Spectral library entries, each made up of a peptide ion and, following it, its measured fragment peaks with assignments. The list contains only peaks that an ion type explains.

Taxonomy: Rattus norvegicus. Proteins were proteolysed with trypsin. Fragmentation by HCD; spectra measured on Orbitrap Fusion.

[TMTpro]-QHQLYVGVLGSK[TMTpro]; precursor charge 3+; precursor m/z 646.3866
136.076 3 (Y immonium)
214.155 1 (int. QL-CO)
235.144 2 (int. YV-CO)
242.150 2 (int. QL)
263.139 1 (int. YV)
266.125 2 (int. HQ)
285.670 9 (b2^2+)
305.214 3 (cleaved tag)
320.160 2 (int. YVG)
340.693 1 (b3-H2O^2+)
341.185 1 (b3-NH3^2+)
349.699 100 (b3^2+)
397.236 2 (b4-H2O^2+)
397.728 2 (b4-NH3^2+)
405.278 1 (a1)
406.241 54 (b4^2+)
433.273 11 (b1)
451.320 7 (y1)
479.259 1 (b5-NH3^2+)
487.772 16 (b5^2+)
537.307 3 (b6^2+)
538.352 7 (y2)
542.337 3 (a2)
565.818 7 (b7^2+)
570.332 18 (b2)
577.363 1 (y3-H2O)
595.373 21 (y3)
670.395 1 (a3)
698.390 5 (b3)
708.457 9 (y4)
807.526 1 (y5)
811.474 3 (b4)
864.547 5 (y6)
963.615 2 (y7)
974.538 1 (b5)
Match confidence: 99%

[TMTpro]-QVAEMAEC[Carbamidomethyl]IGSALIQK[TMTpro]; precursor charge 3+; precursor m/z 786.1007
305.214 16 (cleaved tag)
332.127 8 (int. AEM)
361.117 7 (int. AEC[Carbamidomethyl])
433.272 15 (b1)
451.319 100 (y1)
532.341 23 (b2)
561.367 12 (y2-H2O)
562.351 28 (y2-NH3)
579.378 78 (y2)
603.378 22 (b3)
692.462 43 (y3)
732.420 93 (b4)
805.546 20 (y4)
863.461 49 (b5)
934.498 27 (b6)
1020.636 10 (y7)
1063.540 46 (b7)
1223.571 15 (b8)
Match confidence: 99%

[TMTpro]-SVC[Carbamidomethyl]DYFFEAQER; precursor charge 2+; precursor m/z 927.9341
120.081 24 (F immonium)
136.076 14 (Y immonium)
158.092 11 (y1-NH3)
175.119 61 (y1)
200.103 6 (int. AQ)
276.065 7 (int. C[Carbamidomethyl]D)
277.118 16 (int. FE)
287.135 8 (y2-NH3)
304.161 10 (y2)
305.214 34 (cleaved tag)
364.251 10 (a1)
392.246 44 (b1)
415.194 6 (y3-NH3)
432.220 7 (y3)
439.128 9 (int. C[Carbamidomethyl]DY)
463.320 8 (a2)
491.315 15 (b2)
503.257 66 (y4)
586.196 6 (int. C[Carbamidomethyl]DYF)
632.300 11 (y5)
651.345 6 (b3)
766.372 51 (b4)
779.367 9 (y6)
1048.509 7 (a6)
1076.502 21 (b6)
1089.499 100 (y8)
1204.527 10 (y9)
1223.571 8 (b7)
1352.615 7 (b8)
1364.555 12 (y10)
1463.626 8 (y11)
Match confidence: 99%

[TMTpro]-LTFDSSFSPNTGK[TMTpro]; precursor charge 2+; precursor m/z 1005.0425
120.081 4 (F immonium)
212.103 4 (int. PN)
305.214 52 (cleaved tag)
313.150 3 (int. PNT)
390.303 37 (a1)
418.298 77 (b1)
451.319 34 (y1)
491.351 4 (a2)
501.335 5 (b2-H2O)
508.341 44 (y2)
519.346 31 (b2)
591.378 3 (y3-H2O)
609.389 29 (y3)
638.419 7 (a3)
648.402 6 (b3-H2O)
666.414 12 (b3)
723.431 9 (y4)
781.441 55 (b4)
802.473 7 (y5-H2O)
803.458 4 (y5-NH3)
820.484 100 (y5)
840.478 4 (a5)
868.473 15 (b5)
889.505 3 (y6-H2O)
907.516 36 (y6)
927.510 7 (a6)
937.494 12 (b6-H2O)
955.505 22 (b6)
996.039 6 (precursor-H2O^2+)
1054.584 11 (y7)
1074.579 9 (a7)
1084.562 11 (b7-H2O)
1102.572 17 (b7)
1141.615 7 (y8)
1161.610 7 (a8)
1171.594 13 (b8-H2O)
1189.605 24 (b8)
1210.637 4 (y9-H2O)
1228.648 16 (y9)
1343.676 5 (y10)
1400.699 5 (b10)
1591.794 4 (y12)
Match confidence: 99%

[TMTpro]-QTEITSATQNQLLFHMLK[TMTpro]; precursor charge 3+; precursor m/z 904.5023
120.081 11 (F immonium)
230.113 16 (int. TQ)
242.150 8 (int. QL)
243.109 24 (int. QN)
257.139 8 (int. FH-CO)
269.106 16 (int. HM)
285.134 20 (int. FH)
305.214 35 (cleaved tag)
371.167 8 (int. QNQ)
398.219 12 (int. LFH)
416.175 10 (int. FHM)
416.755 30 (y4^2+)
433.273 33 (b1)
451.319 100 (y1)
534.320 11 (b2)
564.403 88 (y2)
635.368 9 (a3)
663.362 63 (b3)
695.444 83 (y3)
776.446 49 (b4)
832.502 59 (y4)
877.494 31 (b5)
946.515 16 (b6-H2O)
964.526 22 (b6)
979.571 34 (y5)
1017.552 15 (b7-H2O)
1035.563 26 (b7)
1092.653 16 (y6)
1118.599 10 (b8-H2O)
1136.610 20 (b8)
1205.740 9 (y7)
1264.668 10 (b9)
1378.712 8 (b10)
Match confidence: 99%